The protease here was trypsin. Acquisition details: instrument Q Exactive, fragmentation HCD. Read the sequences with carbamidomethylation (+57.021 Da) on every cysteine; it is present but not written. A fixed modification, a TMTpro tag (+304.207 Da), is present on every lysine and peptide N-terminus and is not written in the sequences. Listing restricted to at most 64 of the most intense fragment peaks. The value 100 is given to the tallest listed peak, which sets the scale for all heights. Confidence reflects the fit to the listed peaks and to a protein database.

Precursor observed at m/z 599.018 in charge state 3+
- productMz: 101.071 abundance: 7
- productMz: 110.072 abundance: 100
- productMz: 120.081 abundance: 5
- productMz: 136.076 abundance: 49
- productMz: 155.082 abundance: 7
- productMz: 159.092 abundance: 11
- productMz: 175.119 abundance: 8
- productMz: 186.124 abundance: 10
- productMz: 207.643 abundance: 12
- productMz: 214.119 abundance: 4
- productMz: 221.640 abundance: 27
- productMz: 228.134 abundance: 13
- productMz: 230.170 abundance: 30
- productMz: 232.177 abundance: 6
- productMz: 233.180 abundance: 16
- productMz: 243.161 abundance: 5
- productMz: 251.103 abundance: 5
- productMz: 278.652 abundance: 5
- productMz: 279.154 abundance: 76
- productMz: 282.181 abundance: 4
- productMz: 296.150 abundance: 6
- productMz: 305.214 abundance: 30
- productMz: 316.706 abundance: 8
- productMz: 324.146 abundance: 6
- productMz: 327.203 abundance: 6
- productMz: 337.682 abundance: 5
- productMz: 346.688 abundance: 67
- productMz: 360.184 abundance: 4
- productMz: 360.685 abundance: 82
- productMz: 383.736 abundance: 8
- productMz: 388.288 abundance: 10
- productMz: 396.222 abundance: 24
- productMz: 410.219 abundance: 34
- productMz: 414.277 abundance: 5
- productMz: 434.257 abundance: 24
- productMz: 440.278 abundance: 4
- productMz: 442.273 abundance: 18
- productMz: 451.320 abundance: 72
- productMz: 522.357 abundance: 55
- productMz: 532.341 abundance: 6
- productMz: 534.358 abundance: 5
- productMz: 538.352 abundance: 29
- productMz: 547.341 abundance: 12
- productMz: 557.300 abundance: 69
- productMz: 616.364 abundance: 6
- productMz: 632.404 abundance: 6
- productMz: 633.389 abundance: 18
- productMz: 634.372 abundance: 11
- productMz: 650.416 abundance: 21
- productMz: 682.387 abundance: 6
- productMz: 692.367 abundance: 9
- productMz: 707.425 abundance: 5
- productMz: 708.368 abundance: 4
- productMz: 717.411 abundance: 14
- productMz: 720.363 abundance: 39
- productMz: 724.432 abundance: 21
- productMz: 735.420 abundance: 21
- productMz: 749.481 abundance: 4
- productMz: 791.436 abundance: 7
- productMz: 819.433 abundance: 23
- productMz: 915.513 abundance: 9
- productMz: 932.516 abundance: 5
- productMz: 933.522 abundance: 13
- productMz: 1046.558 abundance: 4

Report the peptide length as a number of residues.
10 residues in total.

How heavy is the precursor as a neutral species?
1794.032 Da [(m/z − 1.00728) × 3].

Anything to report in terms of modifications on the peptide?
Modifications to report: none.

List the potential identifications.
HDYVLNVQAK
How sure: very high

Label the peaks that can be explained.
101.071 -> Q immonium, 110.072 -> H immonium, 136.076 -> Y immonium, 186.124 -> int. NV-CO, 214.119 -> int. NV, 221.640 -> b1++, 228.134 -> int. LN, 279.154 -> b2++, 305.214 -> whole tag, 327.203 -> int. VLN, 360.685 -> b3++, 410.219 -> b4++, 414.277 -> a1+, 442.273 -> b1+, 451.320 -> y1+, 522.357 -> y2+, 557.300 -> b2+, 632.404 -> y3-H2O+, 633.389 -> y3-NH3+, 650.416 -> y3+, 692.367 -> a3+, 720.363 -> b3+, 749.481 -> y4+, 791.436 -> a4+, 819.433 -> b4+, 932.516 -> b5+, 1046.558 -> b6+

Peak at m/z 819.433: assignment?
Ion: b4+. m/z: 819.433. Corresponds to the first 4 residues (HDYV), charge 1+.

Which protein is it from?
Carbonic anhydrase 5B, mitochondrial (CA5B, Q9Y2D0), residues 298 to 307.

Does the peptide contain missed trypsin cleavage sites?
No.